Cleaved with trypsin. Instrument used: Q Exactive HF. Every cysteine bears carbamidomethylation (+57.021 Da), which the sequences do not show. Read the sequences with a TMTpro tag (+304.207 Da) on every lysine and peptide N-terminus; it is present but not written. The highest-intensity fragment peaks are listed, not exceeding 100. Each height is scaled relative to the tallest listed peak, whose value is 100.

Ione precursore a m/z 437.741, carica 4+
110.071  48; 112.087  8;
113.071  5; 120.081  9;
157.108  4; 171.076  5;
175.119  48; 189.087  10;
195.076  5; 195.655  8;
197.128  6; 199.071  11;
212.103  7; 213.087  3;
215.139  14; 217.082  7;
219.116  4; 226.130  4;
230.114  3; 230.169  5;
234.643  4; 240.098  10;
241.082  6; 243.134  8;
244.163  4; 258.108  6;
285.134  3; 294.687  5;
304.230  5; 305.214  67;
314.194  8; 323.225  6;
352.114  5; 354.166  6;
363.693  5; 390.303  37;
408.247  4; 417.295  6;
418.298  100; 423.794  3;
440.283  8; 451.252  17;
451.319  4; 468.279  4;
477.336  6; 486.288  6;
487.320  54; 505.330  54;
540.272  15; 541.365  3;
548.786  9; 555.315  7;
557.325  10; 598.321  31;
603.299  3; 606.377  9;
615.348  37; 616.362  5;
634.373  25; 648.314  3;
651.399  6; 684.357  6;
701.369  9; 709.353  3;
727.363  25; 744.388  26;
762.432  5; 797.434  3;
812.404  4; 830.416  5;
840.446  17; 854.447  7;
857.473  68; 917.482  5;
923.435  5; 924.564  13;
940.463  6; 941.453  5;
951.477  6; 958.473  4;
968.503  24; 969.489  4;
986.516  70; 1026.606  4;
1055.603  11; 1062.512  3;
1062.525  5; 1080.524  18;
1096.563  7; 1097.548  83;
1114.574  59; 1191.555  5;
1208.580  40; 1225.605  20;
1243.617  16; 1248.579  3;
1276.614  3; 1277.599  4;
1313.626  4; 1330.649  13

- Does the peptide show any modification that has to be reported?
  No modification to report.

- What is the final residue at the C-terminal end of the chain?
  R, that is, arginine.

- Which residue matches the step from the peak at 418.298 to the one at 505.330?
  The two peaks differ by 87.032; this matches serine (S), residue mass 87.032.

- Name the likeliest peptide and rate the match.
  1) LSEQELEFHRR (very strong)

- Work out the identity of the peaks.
  immonium H (110.071), immonium R-NH3 (112.087), immonium F (120.081), y1-H2O (157.108), y1 (175.119), int SE-CO (189.087), int SE-H2O (199.071), int EL-CO (215.139), int SE (217.082), y3-NH3^2+ (226.130), int EQ-CO (230.114), y3^2+ (234.643), int EQ-H2O (240.098), int EL (243.134), int EQ (258.108), int FH (285.134), intact tag (305.214), y2-NH3 (314.194), y5-H2O^2+ (363.693), a1 (390.303), b1 (418.298), y3-NH3 (451.252), y3 (468.279), a2 (477.336), b2-H2O (487.320), b2 (505.330), y8-H2O^2+ (548.786), y4-NH3 (598.321), a3 (606.377), y4 (615.348), b3-H2O (616.362), b3 (634.373), y5-NH3 (727.363), y5 (744.388), b4 (762.432), y6-NH3 (840.446), y6 (857.473), y7-H2O (968.503), y7-NH3 (969.489), y7 (986.516), y8-H2O (1096.563), y8-NH3 (1097.548), y8 (1114.574), y9-H2O (1225.605), y9 (1243.617), y10-NH3 (1313.626), y10 (1330.649)

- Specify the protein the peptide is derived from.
  MICOS complex subunit Mic60 (Immt, Q3KR86), residues 469 to 479.

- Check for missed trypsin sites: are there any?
  1: after R10.